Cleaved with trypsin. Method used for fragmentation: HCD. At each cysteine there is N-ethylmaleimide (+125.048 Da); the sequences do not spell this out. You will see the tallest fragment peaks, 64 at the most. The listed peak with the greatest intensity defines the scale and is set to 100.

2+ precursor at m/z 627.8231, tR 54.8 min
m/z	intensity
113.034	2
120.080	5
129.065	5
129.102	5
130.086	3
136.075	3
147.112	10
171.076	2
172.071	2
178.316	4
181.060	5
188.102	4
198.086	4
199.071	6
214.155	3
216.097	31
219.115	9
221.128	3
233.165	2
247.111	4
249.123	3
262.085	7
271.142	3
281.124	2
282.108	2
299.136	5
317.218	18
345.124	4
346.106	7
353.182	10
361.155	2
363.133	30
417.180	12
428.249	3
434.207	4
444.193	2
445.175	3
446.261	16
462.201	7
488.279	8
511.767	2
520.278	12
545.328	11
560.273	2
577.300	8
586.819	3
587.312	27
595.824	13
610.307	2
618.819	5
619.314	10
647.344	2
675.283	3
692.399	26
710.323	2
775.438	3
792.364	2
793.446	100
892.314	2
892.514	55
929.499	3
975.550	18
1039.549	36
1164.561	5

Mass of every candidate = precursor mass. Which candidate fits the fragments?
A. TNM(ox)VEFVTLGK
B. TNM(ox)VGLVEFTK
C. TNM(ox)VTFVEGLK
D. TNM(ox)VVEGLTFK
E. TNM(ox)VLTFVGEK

Option C.

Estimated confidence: 0.99
Fragment annotation: 120.080 is imm(F), 129.102 is y1-H2O, 130.086 is y1-NH3, 147.112 is y1, 188.102 is a2, 198.086 is b2-H2O, 199.071 is b2-NH3, 216.097 is b2, 219.115 is internal M(ox)V-CO, 221.128 is internal TF-CO, 247.111 is internal M(ox)V, 249.123 is internal TF, 262.085 is internal NM(ox), 299.136 is b3-CH4SO, 317.218 is y3, 345.124 is b3-H2O, 346.106 is b3-NH3, 361.155 is internal NM(ox)V, 363.133 is b3, 428.249 is y4-H2O, 434.207 is a4, 444.193 is b4-H2O, 445.175 is b4-NH3, 446.261 is y4, 462.201 is b4, 488.279 is y9-CH4SO^2, 511.767 is y9-NH3^2, 520.278 is y9^2, 545.328 is y5, 577.300 is y10^2, 595.824 is precursor-CH4SO^2, 618.819 is precursor-H2O^2, 619.314 is precursor-NH3^2, 692.399 is y6, 710.323 is b6, 775.438 is y7-H2O, 792.364 is b7-NH3, 793.446 is y7, 892.514 is y8, 975.550 is y9-CH4SO, 1039.549 is y9